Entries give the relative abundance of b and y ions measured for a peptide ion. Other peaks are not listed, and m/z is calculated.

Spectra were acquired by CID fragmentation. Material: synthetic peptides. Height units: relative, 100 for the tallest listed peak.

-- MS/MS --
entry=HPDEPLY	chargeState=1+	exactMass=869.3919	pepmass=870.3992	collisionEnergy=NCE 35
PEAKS
1. 295.1652=7 <y2>
2. 350.1459=4 <b3>
3. 392.2180=55 <y3>
4. 479.1885=46 <b4>
5. 521.2606=12 <y4>
6. 576.2413=3 <b5>
7. 636.2875=20 <y5>
8. 689.3253=17 <b6>
9. 733.3403=100 <y6>

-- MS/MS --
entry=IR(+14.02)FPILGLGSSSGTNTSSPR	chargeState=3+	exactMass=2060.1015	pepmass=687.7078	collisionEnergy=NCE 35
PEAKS
1. 272.1717=22 <y2>
2. 274.1454=1 <y5^2>
3. 359.2037=45 <y3>
4. 381.6907=1 <y7^2>
5. 406.2631=3 <b7^2>
6. 410.2014=3 <y8^2>
7. 431.2765=1 <b3>
8. 446.2358=14 <y4>
9. 453.7174=3 <y9^2>
10. 462.8051=10 <b8^2>
11. 491.3158=18 <b9^2>
12. 497.2334=5 <y10^2>
13. 528.3293=2 <b4>
14. 534.8318=17 <b10^2>
15. 540.7495=8 <y11^2>
16. 547.2834=11 <y5>
17. 569.2602=35 <y12^2>
18. 578.3478=23 <b11^2>
19. 621.8639=25 <b12^2>
20. 625.8022=4 <y13^2>
21. 641.4133=14 <b5>
22. 650.3746=13 <b13^2>
23. 654.3129=4 <y14^2>
24. 661.3264=16 <y6>
25. 700.8984=11 <b14^2>
26. 710.8550=1 <y15^2>
27. 754.4974=6 <b6>
28. 757.9199=18 <b15^2>
29. 762.3741=12 <y7>
30. 808.4437=19 <b16^2>
31. 811.5189=7 <b7>
32. 815.9234=1 <y17^2>
33. 819.3955=36 <y8>
34. 851.9598=100 <b17^2>
35. 889.4576=9 <y18^2>
36. 895.4758=75 <b18^2>
37. 906.4276=20 <y9>
38. 924.6029=13 <b8>
39. 944.0021=2 <b19^2>
40. 981.6244=5 <b9>
41. 993.4596=5 <y10>
42. 1068.6564=4 <b10>
43. 1080.4916=4 <y11>
44. 1137.5131=3 <y12>
45. 1155.6885=2 <b11>

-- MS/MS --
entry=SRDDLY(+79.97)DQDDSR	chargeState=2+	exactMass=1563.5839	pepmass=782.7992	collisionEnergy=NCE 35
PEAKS
1. 244.1404=7 <b2>
2. 262.1510=49 <y2>
3. 359.1674=16 <b3>
4. 377.1779=19 <y3>
5. 473.1711=1 <b7^2>
6. 474.1943=34 <b4>
7. 492.2049=4 <y4>
8. 537.2004=1 <b8^2>
9. 587.2784=13 <b5>
10. 603.7192=13 <y9^2>
11. 620.2634=53 <y5>
12. 652.2274=2 <b10^2>
13. 661.2327=2 <y10^2>
14. 695.7433=1 <b11^2>
15. 735.2904=12 <y6>
16. 739.2832=10 <y11^2>
17. 830.3080=10 <b6>
18. 945.3350=69 <b7>
19. 978.3201=10 <y7>
20. 1073.3936=7 <b8>
21. 1091.4041=32 <y8>
22. 1188.4205=33 <b9>
23. 1206.4310=21 <y9>
24. 1303.4474=100 <b10>
25. 1321.4580=11 <y10>
26. 1390.4795=3 <b11>